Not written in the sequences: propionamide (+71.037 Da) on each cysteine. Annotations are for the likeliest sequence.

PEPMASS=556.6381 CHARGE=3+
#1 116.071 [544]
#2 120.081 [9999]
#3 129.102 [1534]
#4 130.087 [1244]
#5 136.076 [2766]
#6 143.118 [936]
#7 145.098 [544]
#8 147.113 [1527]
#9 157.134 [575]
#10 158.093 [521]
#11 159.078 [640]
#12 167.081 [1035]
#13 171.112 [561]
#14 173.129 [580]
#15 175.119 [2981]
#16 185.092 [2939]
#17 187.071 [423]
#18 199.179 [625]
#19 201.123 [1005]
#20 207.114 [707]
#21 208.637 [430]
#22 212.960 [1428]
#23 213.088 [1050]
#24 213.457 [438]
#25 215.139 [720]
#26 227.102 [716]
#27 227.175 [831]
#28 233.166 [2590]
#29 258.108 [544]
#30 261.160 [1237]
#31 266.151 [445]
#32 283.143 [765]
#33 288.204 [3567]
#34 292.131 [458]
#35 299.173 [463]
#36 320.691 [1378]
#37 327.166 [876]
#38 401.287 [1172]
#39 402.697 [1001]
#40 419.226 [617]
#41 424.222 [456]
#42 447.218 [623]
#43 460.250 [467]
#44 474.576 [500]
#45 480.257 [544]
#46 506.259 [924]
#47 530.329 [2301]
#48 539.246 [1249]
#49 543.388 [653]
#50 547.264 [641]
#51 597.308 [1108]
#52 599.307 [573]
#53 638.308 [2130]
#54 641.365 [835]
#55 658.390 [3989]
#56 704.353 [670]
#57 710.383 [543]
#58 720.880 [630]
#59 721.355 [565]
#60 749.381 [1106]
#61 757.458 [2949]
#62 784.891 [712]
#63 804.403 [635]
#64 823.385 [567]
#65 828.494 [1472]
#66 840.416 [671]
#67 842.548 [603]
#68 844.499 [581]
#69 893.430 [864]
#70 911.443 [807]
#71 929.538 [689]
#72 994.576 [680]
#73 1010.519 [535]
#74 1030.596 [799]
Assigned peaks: y1 +R 175.119, y2 +L 288.204, y3 +L 401.287, y4 +E 530.329, y5 +Q 658.390, y6 +V 757.458, y7 +A 828.494, y8 +T 929.538, y9 +T 1030.596, b2 +DP 213.088, b6 539.246, b7 +V 638.308, b9 +TT 840.416, b10 +A 911.443, b11 +V 1010.519, y1-NH3 158.093, y5-NH3 641.365, y5-H2O²⁺ 320.691, b3-H2O 292.131, b8-H2O 721.355, b10-H2O 893.430, a2 185.092, int. AVQ 299.173, int. PSAA 327.166, int. PPSAA 424.222
First choice: DPPSAAVTTAVQELLR
Reliability: 0.99
Elemental formula: C72H122N20O25; Calculated monoisotopic mass: 1666.8890 Da; Precursor mass error: +2.1 ppm; Bonds covered: 11 of 15; Order not shown by the fragments: D1-P2, P3-A6

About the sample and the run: In terms of species, the sample is from Bos taurus. Enzymatic digestion was performed using trypsin. The mass spectrometer was Q Exactive HF.